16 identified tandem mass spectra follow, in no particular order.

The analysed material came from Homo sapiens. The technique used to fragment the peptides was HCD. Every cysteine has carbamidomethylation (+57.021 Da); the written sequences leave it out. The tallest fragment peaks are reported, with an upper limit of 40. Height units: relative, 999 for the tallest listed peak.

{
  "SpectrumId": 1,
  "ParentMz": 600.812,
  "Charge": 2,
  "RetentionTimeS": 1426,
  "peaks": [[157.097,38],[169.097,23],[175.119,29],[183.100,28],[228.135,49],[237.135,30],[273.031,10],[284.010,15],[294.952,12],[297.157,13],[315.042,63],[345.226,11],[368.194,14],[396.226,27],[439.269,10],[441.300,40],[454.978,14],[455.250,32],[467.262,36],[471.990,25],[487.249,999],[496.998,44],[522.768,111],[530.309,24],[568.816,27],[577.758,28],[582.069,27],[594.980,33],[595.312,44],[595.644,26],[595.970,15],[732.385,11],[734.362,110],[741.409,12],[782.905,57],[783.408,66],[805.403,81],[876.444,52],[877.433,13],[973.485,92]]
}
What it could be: {"VGAPAAGM[Oxidation]NAAVR": "almost certain, 99%"}
Modified residues: oxidation on M8 | Residues whose order the peaks leave open: V1-G2, G7-M8, N9-A10, A11-V12
Fragment matches: 487.249 [y10(2+)], 522.768 [y11(2+)], 734.362 [y7], 973.485 [y10], 805.403 [y8], 876.444 [y9], 228.135 [b3], 157.097 [b2], 467.262 [b6], 455.250 [y10-64(2+)], 175.119 [y1], 568.816 [parent-64(2+)], 396.226 [b5], 530.309 [y5], 169.097 [internal AP], 297.157 [internal GAPA], 345.226 [y3], 439.269 [a6]

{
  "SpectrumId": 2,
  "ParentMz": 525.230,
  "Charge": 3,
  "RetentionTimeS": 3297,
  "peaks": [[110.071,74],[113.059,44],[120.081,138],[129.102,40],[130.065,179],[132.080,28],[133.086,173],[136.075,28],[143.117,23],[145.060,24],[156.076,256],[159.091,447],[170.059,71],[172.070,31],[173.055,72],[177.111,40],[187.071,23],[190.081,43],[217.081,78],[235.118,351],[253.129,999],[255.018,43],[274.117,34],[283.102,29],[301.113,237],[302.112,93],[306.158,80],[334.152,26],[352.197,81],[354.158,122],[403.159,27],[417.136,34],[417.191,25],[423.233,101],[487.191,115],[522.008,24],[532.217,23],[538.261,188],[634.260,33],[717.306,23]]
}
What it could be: {"DGQWFTDWDAVPH": "almost certain, 99%"}
Modified residues: none | Residues whose order the peaks leave open: D1-G2, T6-W8
Fragment matches: 253.129 [y2], 159.091 [imm(W)], 235.118 [y2-18], 156.076 [y1], 301.113 [b3], 538.261 [y5], 120.081 [imm(F)], 487.191 [b4], 423.233 [y4], 302.112 [internal DW], 352.197 [y3], 306.158 [internal WF-28], 217.081 [internal TD], 110.071 [imm(H)], 173.055 [b2], 417.136 [internal DWD], 274.117 [internal DW-28], 634.260 [b5], 283.102 [b3-18], 403.159 [internal TDW], 334.152 [internal WF], 145.060 [a2], 187.071 [internal DA]

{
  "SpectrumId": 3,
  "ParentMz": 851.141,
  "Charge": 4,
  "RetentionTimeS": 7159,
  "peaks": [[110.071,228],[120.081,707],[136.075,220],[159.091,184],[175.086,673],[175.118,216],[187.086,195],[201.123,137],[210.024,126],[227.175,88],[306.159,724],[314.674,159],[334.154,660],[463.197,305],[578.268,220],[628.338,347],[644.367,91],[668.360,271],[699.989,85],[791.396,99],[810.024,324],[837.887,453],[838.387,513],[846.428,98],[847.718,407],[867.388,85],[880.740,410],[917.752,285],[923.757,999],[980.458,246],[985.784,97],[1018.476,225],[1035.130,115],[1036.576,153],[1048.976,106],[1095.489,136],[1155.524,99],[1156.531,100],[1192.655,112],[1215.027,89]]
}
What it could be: {"[Carbamyl]-GAKFWEVISDEHGIDPTGTYHGDSDLQLDR": "highly likely, 90%"}
Modified residues: carbamylation on the N-terminus | Residues whose order the peaks leave open: G1-F4, S9-E11, G13-D15, P16-Y20, G22-D23, S24-D25, L26-D29
Fragment matches: 923.757 [y25(3+)], 306.159 [internal FW-28], 120.081 [imm(F)], 334.154 [internal FW], 838.387 [y15(2+) iso1], 837.887 [y15(2+)], 880.740 [y24(3+)], 847.718 [y23(3+)], 810.024 [y22(3+)], 463.197 [internal FWE], 980.458 [y18(2+)], 110.071 [imm(H)], 1018.476 [y9], 578.268 [y10(2+)], 136.075 [imm(Y)], 175.118 [y1], 159.091 [imm(W)], 201.123 [internal IS], 1048.976 [y19(2+)], 1156.531 [y10 iso1], 1155.524 [y10], 846.428 [y7], 985.784 [y26(3+)], 644.367 [y5]

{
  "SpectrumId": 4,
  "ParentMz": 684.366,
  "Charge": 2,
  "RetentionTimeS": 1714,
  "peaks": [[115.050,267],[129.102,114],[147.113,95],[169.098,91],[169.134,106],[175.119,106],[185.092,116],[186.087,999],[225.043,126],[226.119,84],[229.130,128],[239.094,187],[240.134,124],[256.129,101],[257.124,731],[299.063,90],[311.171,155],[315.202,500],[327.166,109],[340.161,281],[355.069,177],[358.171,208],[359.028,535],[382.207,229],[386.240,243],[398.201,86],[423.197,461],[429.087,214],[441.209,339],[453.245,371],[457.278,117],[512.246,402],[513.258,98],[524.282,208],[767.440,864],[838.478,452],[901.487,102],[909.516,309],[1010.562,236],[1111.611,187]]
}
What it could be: {"[Carbamyl]-AAATTAAPAAAAAPAK": "almost certain, 99%"}
Modified residues: carbamylation on the N-terminus | Residues whose order the peaks leave open: P8-A11, P14-A15
Fragment matches: 186.087 [b2], 767.440 [y9], 257.124 [b3], 315.202 [y3], 838.478 [y10], 512.246 [b6-18], 453.245 [internal PAAAAA], 441.209 [b5-18], 909.516 [y11], 340.161 [b4-18], 115.050 [b1], 386.240 [y4], 1010.562 [y12], 382.207 [internal PAAAA], 358.171 [b4], 1111.611 [y13], 311.171 [internal AAPA], 229.130 [a3], 240.134 [internal AAP], 457.278 [y5], 129.102 [y1-18], 147.113 [y1], 169.098 [internal AP]

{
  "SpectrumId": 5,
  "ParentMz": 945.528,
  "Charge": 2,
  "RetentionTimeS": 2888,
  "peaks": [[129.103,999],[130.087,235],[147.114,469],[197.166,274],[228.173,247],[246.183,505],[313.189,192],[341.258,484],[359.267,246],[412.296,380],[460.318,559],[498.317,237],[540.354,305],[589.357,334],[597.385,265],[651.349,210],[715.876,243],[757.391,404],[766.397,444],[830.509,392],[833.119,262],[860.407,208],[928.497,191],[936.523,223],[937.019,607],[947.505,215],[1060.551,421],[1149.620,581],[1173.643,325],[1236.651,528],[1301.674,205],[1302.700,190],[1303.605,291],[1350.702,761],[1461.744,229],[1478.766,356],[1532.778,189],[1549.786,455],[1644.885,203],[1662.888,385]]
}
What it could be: {"KVLAQNSGFDLQETLVK": "almost certain, 99%"}
Modified residues: none | Residues whose order the peaks leave open: K1-V2, G8-D10
Fragment matches: 129.103 [y1-18], 1350.702 [y12], 937.019 [parent-17(2+)], 1149.620 [y10], 460.318 [y4], 1236.651 [y11], 246.183 [y2], 341.258 [b3], 147.114 [y1], 1549.786 [y14], 766.397 [b14(2+)], 1060.551 [b10], 757.391 [b14-18(2+)], 830.509 [y7], 1662.888 [y15], 412.296 [b4], 1478.766 [y13], 589.357 [y5], 1173.643 [b11], 540.354 [b5], 228.173 [b2], 359.267 [y3], 715.876 [b13(2+)], 130.087 [y1-17], 1461.744 [y13-17], 936.523 [parent-18(2+)], 651.349 [b12(2+)], 1301.674 [b12], 1644.885 [b15], 313.189 [internal LAQ], 928.497 [b9-17], 1532.778 [y14-17]

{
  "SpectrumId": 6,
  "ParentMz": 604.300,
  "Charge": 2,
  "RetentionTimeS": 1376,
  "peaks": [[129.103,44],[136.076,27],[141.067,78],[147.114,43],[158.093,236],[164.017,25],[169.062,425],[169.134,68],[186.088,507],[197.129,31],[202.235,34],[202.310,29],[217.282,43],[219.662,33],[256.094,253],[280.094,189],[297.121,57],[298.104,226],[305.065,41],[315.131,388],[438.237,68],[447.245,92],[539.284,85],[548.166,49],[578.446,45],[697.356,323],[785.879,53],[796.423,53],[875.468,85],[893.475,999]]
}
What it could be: {"NAEPVGTTYQK": "highly likely, 90%"}
Modified residues: none | Residues whose order the peaks leave open: N1-A2, G6-T7, Y9-Q10
Fragment matches: 893.475 [y8], 186.088 [b2], 169.062 [b2-17], 315.131 [b3], 697.356 [y6], 158.093 [a2], 298.104 [b3-17], 447.245 [y8(2+)], 539.284 [y4], 875.468 [y8-18], 438.237 [y3], 169.134 [internal PV-28], 297.121 [b3-18], 796.423 [y7], 129.103 [y1-18], 147.114 [y1], 197.129 [internal PV], 136.076 [imm(Y)]

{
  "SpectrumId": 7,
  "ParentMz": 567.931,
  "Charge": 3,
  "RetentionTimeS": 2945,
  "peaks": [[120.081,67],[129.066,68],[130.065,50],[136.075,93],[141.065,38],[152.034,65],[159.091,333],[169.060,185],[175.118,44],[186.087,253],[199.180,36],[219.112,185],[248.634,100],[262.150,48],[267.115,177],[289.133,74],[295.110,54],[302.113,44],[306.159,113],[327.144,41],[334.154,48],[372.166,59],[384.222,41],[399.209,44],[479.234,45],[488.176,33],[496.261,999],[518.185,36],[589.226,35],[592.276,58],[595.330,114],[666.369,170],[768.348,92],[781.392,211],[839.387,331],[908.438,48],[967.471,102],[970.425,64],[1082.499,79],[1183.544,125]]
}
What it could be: {"GQWFTDWDAVPHSR": "almost certain, 99%"}
Modified residues: none | Residues whose order the peaks leave open: G1-Q2
Fragment matches: 496.261 [y4], 159.091 [imm(W)], 186.087 [b2], 781.392 [y7], 169.060 [b2-17], 666.369 [y6], 1183.544 [y10], 595.330 [y5], 306.159 [internal WF-28], 967.471 [y8], 248.634 [y4(2+)], 1082.499 [y9], 120.081 [imm(F)], 372.166 [b3], 592.276 [y10(2+)], 334.154 [internal WF], 262.150 [y2], 479.234 [y4-17], 302.113 [internal DW], 399.209 [y3], 175.118 [y1], 518.185 [internal TDWD], 488.176 [internal DWDA]

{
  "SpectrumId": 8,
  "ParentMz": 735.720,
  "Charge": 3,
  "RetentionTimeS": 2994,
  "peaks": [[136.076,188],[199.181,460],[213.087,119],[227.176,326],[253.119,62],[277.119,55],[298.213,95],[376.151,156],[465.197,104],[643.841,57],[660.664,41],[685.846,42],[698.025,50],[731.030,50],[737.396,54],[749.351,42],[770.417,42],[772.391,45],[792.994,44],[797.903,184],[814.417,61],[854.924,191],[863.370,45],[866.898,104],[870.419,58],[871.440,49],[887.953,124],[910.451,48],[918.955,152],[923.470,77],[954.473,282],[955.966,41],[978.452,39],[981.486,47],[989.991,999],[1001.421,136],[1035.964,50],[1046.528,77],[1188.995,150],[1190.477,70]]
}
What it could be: {"LLAAQNPLSQADRPHQLFAD": "highly likely, 90%"}
Modified residues: none | Residues whose order the peaks leave open: P7-D20
Fragment matches: 989.991 [y18(2+)], 199.181 [a2], 227.176 [b2], 954.473 [y17(2+)], 854.924 [y15(2+)], 797.903 [y14(2+)], 918.955 [y16(2+)], 298.213 [b3], 1046.528 [y19(2+)], 698.025 [y19(3+)], 981.486 [y18-17(2+)]

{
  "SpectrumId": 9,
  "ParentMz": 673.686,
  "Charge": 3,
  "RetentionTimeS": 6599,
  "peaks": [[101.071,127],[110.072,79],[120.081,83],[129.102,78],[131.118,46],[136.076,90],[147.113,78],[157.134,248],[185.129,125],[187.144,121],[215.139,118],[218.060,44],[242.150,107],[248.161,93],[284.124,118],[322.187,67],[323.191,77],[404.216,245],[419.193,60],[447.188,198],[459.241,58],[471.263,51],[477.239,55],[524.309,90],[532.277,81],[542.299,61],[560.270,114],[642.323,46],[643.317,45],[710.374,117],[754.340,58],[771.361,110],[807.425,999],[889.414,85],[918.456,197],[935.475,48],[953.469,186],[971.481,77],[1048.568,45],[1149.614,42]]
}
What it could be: {"ALGGNTQEVTLQPGEYITK": "almost certain, 99%"}
Modified residues: none | Residues whose order the peaks leave open: A1-L2, G4-Q7, L11-Q12, G14-E15, Y16-I17
Fragment matches: 807.425 [y7], 157.134 [a2], 404.216 [y7(2+)], 447.188 [internal PGEY], 918.456 [y8-17], 953.469 [b10-18], 101.071 [imm(Q)], 185.129 [b2], 187.144 [internal TL-28], 215.139 [internal TL], 284.124 [internal PGE], 710.374 [y6], 560.270 [internal PGEYI], 771.361 [b8], 242.150 [b3], 248.161 [y2], 524.309 [y4], 136.076 [imm(Y)], 147.113 [y1], 129.102 [y1-18], 971.481 [b10], 754.340 [b8-17], 459.241 [y8-18(2+)], 642.323 [b7], 1048.568 [y9], 1149.614 [y10]

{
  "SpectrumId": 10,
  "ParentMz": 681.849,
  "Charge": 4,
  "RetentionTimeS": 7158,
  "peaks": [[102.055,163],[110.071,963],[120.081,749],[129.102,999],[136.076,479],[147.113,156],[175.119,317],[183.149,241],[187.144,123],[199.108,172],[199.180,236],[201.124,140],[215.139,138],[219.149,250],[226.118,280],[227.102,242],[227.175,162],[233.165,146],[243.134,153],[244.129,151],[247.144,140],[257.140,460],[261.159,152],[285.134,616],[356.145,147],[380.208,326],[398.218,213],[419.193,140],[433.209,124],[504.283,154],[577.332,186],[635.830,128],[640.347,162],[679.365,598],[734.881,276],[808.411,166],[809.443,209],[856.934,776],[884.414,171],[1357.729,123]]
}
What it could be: {"HFLLEEDKPEEPTAHAFVSTLTRG": "highly likely, 90%"}
Modified residues: none | Residues whose order the peaks leave open: H1-F2, L4-E5, E6-D7, P12-G24
Fragment matches: 110.071 [imm(H)], 856.934 [y16(2+)], 120.081 [imm(F)], 285.134 [b2], 679.365 [y13(2+)], 257.140 [a2], 380.208 [b3-18], 734.881 [y14-18(2+)], 219.149 [internal FV-28], 227.102 [internal PE], 199.180 [internal LL-28], 398.218 [b3], 199.108 [internal PT], 884.414 [b7], 808.411 [y15(2+)], 102.055 [imm(E)], 640.347 [b5], 227.175 [internal LL], 243.134 [internal LE], 261.159 [internal FL], 244.129 [internal DK], 356.145 [internal PEE], 233.165 [internal FL-28], 247.144 [internal FV], 215.139 [internal TL], 1357.729 [y13], 187.144 [internal TL-28]

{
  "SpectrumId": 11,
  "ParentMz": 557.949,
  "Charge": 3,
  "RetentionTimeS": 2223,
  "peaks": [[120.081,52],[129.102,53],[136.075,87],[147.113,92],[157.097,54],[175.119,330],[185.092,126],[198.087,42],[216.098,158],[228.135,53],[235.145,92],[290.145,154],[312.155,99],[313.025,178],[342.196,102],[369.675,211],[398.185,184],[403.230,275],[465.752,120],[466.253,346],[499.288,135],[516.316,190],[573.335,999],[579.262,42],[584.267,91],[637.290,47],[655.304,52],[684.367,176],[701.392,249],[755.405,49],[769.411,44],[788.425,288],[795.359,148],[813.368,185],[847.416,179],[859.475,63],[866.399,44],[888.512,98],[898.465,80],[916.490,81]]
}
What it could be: {"SPVDQGATGASQGLLDR": "almost certain, 99%"}
Modified residues: none | Residues whose order the peaks leave open: S1-P2, V3-G6
Fragment matches: 573.335 [y5], 175.119 [y1], 788.425 [y7], 403.230 [y3], 701.392 [y6], 516.316 [y4], 813.368 [b9], 684.367 [y6-17], 216.098 [internal SQ], 290.145 [y2], 795.359 [b9-18], 499.288 [y4-17], 185.092 [b2], 342.196 [y6-18(2+)], 312.155 [internal PVD], 584.267 [b6], 916.490 [y9], 898.465 [y9-18], 157.097 [a2], 655.304 [b7], 637.290 [b7-18], 866.399 [b10-18], 198.087 [internal SQ-18]

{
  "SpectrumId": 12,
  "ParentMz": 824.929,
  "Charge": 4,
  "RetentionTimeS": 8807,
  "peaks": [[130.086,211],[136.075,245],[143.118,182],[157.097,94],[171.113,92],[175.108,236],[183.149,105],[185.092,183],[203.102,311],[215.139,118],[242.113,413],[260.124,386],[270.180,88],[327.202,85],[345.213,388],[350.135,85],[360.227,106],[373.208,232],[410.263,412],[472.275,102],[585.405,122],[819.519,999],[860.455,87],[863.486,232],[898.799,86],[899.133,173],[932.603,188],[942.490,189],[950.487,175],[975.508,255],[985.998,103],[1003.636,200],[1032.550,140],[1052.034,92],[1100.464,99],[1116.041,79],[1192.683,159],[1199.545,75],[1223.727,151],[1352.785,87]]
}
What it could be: {"TTGIVMDSGDGVTHTVPIYEGYALPHAILRL": "highly likely, 90%"}
Modified residues: none | Residues whose order the peaks leave open: S8-V16, P17-E20, G21-Y22, P25-H26, A27-L31
Fragment matches: 819.519 [y7], 242.113 [b3-18], 410.263 [y7(2+)], 345.213 [a4], 260.124 [b3], 203.102 [b2], 975.508 [y27(3+)], 136.075 [imm(Y)], 175.108 [a2], 373.208 [b4], 863.486 [y15(2+)], 1003.636 [y9], 942.490 [y26(3+)], 932.603 [y8], 185.092 [b2-18], 143.118 [internal GI-28], 899.133 [y25(3+) iso1], 1223.727 [y11], 585.405 [y5], 472.275 [b5], 157.097 [internal GV], 171.113 [internal GI], 270.180 [internal GIV], 860.455 [y24(3+)], 898.799 [y25(3+)], 350.135 [internal YEG]

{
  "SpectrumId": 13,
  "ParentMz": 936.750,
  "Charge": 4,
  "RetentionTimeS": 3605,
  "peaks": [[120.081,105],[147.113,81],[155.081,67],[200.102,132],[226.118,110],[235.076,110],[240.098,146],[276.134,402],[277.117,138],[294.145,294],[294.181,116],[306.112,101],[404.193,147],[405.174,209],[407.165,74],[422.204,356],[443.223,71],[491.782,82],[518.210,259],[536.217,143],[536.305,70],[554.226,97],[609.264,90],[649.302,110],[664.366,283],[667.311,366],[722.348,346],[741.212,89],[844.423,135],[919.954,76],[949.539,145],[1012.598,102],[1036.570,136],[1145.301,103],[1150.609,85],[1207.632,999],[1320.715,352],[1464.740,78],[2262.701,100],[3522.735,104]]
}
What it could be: {"[Acetyl]-PNNVKTAVCDIPPRGLKMAATFIGNSTAIQELFK": "highly likely, 90%"}
Modified residues: acetylation on the N-terminus | Residues whose order the peaks leave open: P1-F22, T27-I29, E31-L32
Fragment matches: 1207.632 [y11], 1320.715 [y12], 664.366 [y5], 949.539 [y8], 1036.570 [y9], 294.181 [y2], 226.118 [a2], 120.081 [imm(F)], 1150.609 [y10], 147.113 [y1], 536.305 [y4]

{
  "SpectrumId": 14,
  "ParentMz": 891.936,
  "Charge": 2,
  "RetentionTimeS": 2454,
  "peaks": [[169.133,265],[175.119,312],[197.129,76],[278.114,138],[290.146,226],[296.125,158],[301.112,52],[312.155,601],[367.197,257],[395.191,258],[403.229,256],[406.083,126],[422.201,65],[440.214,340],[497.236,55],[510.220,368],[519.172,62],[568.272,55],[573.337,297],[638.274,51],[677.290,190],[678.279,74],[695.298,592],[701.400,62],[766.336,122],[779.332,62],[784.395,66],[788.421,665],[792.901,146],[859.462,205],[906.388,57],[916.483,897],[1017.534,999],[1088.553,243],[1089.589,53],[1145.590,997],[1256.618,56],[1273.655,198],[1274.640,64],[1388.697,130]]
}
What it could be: {"[Gln->pyro-Glu]-QSPVDQGATGASQGLLDR": "almost certain, 99%"}
Modified residues: cyclisation to pyroglutamate on the N-terminus | Residues whose order the peaks leave open: Q1-S2, G14-L15
Fragment matches: 1017.534 [y10], 1145.590 [y12], 916.483 [y9], 788.421 [y7], 312.155 [internal PVD], 695.298 [b7], 510.220 [b5], 440.214 [internal PVDQ], 175.119 [y1], 573.337 [y5], 169.133 [internal PV-28], 395.191 [b4], 367.197 [a4], 403.229 [y3], 290.146 [y2], 859.462 [y8], 1273.655 [y13], 677.290 [b7-18], 296.125 [b3], 792.901 [y16(2+)], 278.114 [b3-18], 766.336 [b8], 197.129 [internal PV], 678.279 [b7-17], 784.395 [y16-17(2+)], 701.400 [y6], 906.388 [b10-18], 1256.618 [y13-17], 568.272 [internal PVDQGA], 497.236 [internal PVDQG], 301.112 [internal DQG], 638.274 [b6]

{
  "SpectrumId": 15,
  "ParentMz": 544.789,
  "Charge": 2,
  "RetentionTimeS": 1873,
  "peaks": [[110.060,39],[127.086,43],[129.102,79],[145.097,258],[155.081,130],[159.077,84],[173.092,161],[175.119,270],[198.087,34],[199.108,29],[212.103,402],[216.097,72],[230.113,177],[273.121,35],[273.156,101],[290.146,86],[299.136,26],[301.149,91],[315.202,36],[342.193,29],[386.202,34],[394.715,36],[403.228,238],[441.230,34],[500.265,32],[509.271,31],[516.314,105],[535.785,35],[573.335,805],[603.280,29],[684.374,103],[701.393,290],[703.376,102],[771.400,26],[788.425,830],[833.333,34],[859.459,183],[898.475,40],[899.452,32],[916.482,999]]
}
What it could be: {"ATGASQGLLDR": "almost certain, 99%"}
Modified residues: none | Residues whose order the peaks leave open: none
Fragment matches: 916.482 [y9], 788.425 [y7], 573.335 [y5], 212.103 [b3-18], 701.393 [y6], 175.119 [y1], 145.097 [a2], 403.228 [y3], 859.459 [y8], 230.113 [b3], 173.092 [b2], 155.081 [b2-18], 516.314 [y4], 684.374 [y6-17], 273.156 [a4], 301.149 [b4], 290.146 [y2], 159.077 [internal TG], 216.097 [internal SQ], 898.475 [y9-18], 394.715 [y7(2+)], 535.785 [parent-18(2+)], 273.121 [y2-17], 198.087 [internal SQ-18], 386.202 [y3-17], 899.452 [y9-17], 500.265 [y10-18(2+)], 509.271 [y10(2+)], 342.193 [y6-18(2+)], 771.400 [y7-17]

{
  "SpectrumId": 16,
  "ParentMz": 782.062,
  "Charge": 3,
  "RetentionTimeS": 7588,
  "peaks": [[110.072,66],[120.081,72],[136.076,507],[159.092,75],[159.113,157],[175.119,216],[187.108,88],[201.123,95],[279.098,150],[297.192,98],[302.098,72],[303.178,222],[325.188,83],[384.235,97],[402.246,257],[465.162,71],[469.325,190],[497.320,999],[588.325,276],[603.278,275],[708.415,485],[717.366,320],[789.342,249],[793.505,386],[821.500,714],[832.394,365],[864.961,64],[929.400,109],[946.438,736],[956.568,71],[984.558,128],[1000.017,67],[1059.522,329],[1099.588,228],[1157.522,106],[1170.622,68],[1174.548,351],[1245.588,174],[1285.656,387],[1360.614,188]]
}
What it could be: {"NRIIPGGIYDADLNDEWVQR": "almost certain, 99%"}
Modified residues: none | Residues whose order the peaks leave open: N1-I3, P5-G7
Fragment matches: 497.320 [b4], 946.438 [y7], 821.500 [b8], 136.076 [imm(Y)], 708.415 [b7], 1285.656 [b12], 793.505 [a8], 832.394 [y6], 1174.548 [y9], 1059.522 [y8], 717.366 [y5], 588.325 [y4], 603.278 [internal PGGIYD], 402.246 [y3], 1099.588 [b10], 303.178 [y2], 175.119 [y1], 469.325 [a4], 1360.614 [y11], 1245.588 [y10], 279.098 [internal YD], 984.558 [b9], 1157.522 [y9-17], 384.235 [b3], 325.188 [internal IPGG], 159.092 [imm(W)], 302.098 [internal DAD], 465.162 [internal YDAD], 956.568 [a9], 1170.622 [b11]